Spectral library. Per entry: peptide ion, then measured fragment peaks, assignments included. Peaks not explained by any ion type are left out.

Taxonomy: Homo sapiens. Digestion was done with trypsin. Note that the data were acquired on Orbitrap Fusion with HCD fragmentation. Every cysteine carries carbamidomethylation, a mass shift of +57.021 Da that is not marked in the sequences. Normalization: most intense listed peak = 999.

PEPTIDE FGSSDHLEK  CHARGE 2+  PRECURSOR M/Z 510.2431
  [120.081:999] immonium F
  [129.102:49] y1-H2O
  [130.086:98] y1-NH3
  [147.113:217] y1
  [177.102:205] a2
  [205.097:455] b2
  [258.144:126] y2-H2O
  [276.155:78] y2
  [292.128:46] b3
  [389.239:52] y3
  [399.191:178] y7-H2O 2+
  [408.197:232] y7 2+
  [436.708:228] y8 2+
  [501.237:512] p-H2O 2+
  [526.297:192] y4
  [641.324:106] y5
  [728.355:222] y6
  [815.388:436] y7
  [854.399:110] y8-H2O
  [872.409:420] y8
Probability: 0.99

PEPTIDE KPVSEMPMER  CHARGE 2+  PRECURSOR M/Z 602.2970
  [175.118:250] y1
  [226.154:136] b2
  [307.212:234] b3-H2O
  [325.223:127] b3
  [532.253:265] y4
  [538.248:577] y9 2+
  [593.290:999] p-H2O 2+
  [593.784:579] p-NH3 2+
  [663.294:250] y5
  [792.336:132] y6
  [879.368:816] y7
  [978.434:387] y8
  [1075.488:859] y9
Probability: 0.99

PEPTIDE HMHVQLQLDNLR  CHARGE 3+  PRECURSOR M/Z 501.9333
  [175.118:138] y1
  [242.149:111] QL internal
  [269.105:111] b2
  [317.149:999] b5 2+
  [373.691:378] b6 2+
  [388.154:321] b3-H2O
  [402.244:294] y3
  [406.164:176] b3
  [437.720:499] b7 2+
  [496.256:273] p-NH3 3+
  [496.591:280] p-NH3 3+ isotope
  [505.233:282] b4
  [517.272:529] y4
  [630.356:933] y5
  [633.291:282] b5
  [741.387:221] y6-NH3
  [746.374:135] b6
  [758.413:502] y6
  [871.498:327] y7
Probability: 0.99

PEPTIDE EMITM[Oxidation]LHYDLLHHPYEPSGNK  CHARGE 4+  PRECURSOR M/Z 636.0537
  [167.081:238] PS-H2O internal
  [185.092:82] PS internal
  [233.095:88] a2
  [446.213:76] y8 2+
  [457.211:100] b4-H2O
  [502.262:166] y5
  [514.742:86] y9 2+
  [571.031:117] y19 4+
  [571.282:137] y19 4+ isotope
  [571.532:147] y19 4+ 2nd isotope
  [631.548:249] p-H2O 4+
  [631.799:223] p-NH3 4+
  [632.050:328] p-NH3 4+ isotope
  [639.810:96] y11 2+
  [640.650:155] y16 3+
  [689.661:216] y17 3+
  [696.352:117] y12 2+
  [723.344:999] y18 3+
  [761.038:430] y19 3+
  [835.402:139] y14 2+
  [891.418:449] y8
Probability: 0.90
Other possibilities: EM[Oxidation]ITMLHYDLLHHPYEPSGNK (confidence 0.05)